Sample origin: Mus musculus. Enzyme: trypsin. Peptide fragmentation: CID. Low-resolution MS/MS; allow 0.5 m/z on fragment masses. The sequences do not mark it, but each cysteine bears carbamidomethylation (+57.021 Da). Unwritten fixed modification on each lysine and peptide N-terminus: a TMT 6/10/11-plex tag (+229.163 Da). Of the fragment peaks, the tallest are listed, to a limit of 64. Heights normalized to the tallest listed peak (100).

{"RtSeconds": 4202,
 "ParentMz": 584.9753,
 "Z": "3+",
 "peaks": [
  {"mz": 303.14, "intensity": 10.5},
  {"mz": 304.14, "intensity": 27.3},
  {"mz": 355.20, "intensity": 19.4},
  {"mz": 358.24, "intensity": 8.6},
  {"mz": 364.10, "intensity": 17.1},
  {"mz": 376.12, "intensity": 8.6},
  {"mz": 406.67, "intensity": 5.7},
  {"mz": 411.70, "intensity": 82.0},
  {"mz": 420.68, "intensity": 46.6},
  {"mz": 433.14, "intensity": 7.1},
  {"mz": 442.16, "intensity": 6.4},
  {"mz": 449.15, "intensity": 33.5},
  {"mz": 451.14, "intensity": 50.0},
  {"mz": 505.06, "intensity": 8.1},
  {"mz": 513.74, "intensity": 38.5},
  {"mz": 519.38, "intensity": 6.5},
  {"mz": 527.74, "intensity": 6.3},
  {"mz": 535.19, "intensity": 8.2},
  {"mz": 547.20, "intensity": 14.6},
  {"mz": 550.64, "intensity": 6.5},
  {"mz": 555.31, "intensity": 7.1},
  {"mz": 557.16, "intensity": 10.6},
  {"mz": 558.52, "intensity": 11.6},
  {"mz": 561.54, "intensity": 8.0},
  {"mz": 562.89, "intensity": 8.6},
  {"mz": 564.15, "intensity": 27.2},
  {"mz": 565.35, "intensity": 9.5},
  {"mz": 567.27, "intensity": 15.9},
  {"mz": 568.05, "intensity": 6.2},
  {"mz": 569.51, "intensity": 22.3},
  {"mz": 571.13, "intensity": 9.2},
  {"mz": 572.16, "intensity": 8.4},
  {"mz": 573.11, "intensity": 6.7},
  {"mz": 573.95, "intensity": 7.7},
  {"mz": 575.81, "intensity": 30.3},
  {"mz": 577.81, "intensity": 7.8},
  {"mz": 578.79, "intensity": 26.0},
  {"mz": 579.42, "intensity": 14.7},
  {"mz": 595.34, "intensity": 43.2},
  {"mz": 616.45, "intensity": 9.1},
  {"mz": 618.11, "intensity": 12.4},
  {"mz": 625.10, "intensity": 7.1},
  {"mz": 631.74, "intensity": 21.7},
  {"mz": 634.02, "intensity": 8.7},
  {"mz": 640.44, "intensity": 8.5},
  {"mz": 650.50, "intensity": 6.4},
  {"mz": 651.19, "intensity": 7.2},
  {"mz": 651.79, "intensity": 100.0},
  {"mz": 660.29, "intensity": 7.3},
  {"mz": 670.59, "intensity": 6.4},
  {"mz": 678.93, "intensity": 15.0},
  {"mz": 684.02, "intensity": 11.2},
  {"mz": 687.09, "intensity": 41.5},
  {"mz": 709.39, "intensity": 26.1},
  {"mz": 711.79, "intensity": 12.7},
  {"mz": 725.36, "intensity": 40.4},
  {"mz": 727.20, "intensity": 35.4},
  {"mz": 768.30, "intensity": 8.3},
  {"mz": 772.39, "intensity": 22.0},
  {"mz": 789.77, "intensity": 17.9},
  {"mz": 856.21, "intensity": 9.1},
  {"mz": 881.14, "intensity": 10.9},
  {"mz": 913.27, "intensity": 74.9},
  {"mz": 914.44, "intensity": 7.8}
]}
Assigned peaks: 651.79 -> b11++; 411.70 -> b7-H2O++; 913.27 -> y7+; 451.14 -> y3+; 420.68 -> b7++; 595.34 -> b10++; 725.36 -> b12++; 513.74 -> y8++ or b9++; 727.20 -> y5+; 449.15 -> b8++; 304.14 -> y2+; 564.15 -> y4+; 789.77 -> b13++; 364.10 -> y5++ or b6++; 557.16 -> y9++; 565.35 -> y4+ 13C; 856.21 -> y6+; 358.24 -> b2+; 914.44 -> y7+ 13C; 433.14 -> y3-H2O+
Best hit: GAPQGSLGEYLFER (prob. 99%)
Precursor mass error: -0.3 ppm; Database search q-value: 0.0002; Termini: one end was not made by the enzyme; Order not fixed by the main ion series: G1-A2, P3-G5, S6-L7